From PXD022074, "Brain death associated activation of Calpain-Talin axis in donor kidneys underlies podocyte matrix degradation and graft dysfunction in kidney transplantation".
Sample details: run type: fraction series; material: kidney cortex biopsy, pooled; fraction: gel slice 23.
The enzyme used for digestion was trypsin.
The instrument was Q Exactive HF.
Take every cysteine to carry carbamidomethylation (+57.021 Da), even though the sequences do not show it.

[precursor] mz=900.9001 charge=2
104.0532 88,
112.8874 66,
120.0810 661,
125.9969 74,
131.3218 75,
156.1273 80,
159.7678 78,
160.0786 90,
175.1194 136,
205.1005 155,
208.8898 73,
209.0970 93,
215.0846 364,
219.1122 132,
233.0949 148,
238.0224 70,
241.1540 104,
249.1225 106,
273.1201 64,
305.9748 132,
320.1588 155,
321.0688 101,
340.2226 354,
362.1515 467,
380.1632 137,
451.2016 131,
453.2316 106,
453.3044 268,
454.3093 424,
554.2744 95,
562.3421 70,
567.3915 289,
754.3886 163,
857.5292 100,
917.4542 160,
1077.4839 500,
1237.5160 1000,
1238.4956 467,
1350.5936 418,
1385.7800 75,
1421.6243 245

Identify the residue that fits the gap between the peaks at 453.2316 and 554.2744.
The gap comes to 101.0428. The residue that fits is threonine (T), residue mass 101.0477.

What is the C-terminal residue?
Arginine, R.

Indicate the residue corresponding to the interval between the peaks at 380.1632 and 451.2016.
A difference of 71.0384 is observed; it matches alanine (A), residue mass 71.0371.

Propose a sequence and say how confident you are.
MTFALCCYSLTFMR, almost certain

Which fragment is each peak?
175.1194: y1 +R
453.2316: y3 +FM
554.2744: y4 +T
754.3886: y6 +SL
917.4542: y7 +Y
1077.4839: y8 +C
1237.5160: y9 +C
1350.5936: y10 +L
1421.6243: y11 +A
233.0949: b2 +MT
380.1632: b3 +F
451.2016: b4 +A
215.0846: b2-18
362.1515: b3-18
205.1005: a2
219.1122: int FA
249.1225: int TF
320.1588: int TFA
321.0688: int CC
104.0532: immonium M
120.0810: immonium F

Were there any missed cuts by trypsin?
No.

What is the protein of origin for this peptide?
Mitochondrial pyruvate carrier 1 (MPC1, Q9Y5U8), residues 55 to 68.

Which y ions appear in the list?
y1, y3, y4, y6, y7, y8, y9, y10 and y11.